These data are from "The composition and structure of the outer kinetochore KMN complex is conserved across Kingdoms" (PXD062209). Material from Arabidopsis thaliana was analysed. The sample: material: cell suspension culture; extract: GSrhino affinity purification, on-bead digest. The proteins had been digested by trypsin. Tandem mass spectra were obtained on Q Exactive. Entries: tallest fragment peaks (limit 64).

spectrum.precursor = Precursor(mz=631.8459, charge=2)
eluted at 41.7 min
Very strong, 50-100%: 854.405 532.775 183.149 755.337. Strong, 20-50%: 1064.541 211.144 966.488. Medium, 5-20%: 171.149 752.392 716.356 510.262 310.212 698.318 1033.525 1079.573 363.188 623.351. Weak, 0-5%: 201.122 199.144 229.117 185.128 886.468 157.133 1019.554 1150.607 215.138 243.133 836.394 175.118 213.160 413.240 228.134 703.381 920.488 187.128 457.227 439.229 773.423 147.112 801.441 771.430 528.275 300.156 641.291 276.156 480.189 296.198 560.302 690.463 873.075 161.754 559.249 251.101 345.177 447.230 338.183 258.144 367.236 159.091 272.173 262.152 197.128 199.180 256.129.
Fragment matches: y1 147.112 | a2 171.149 | int PI-CO 183.149 | int VP 197.128 | b2 199.144 | int PI 211.144 | int IV 213.160 | y2-H2O 258.144 | y2 276.156 | b3 296.198 | int VPI 310.212 | y3-H2O 345.177 | y3 363.188 | int PIVG 367.236 | y4 510.262 | y10 2+ 532.775 | y5 641.291 | y6 698.318 | y7 755.337 | y8-H2O 836.394 | y8 854.405 | y10 1064.541
Proposed peptide: VVPIVGGMFSEK (prob. 0.99)
Mods: none
Calculated mass: 1261.6740 Da
Matched intensity: 74%
Cleavages seen: 10 of 11
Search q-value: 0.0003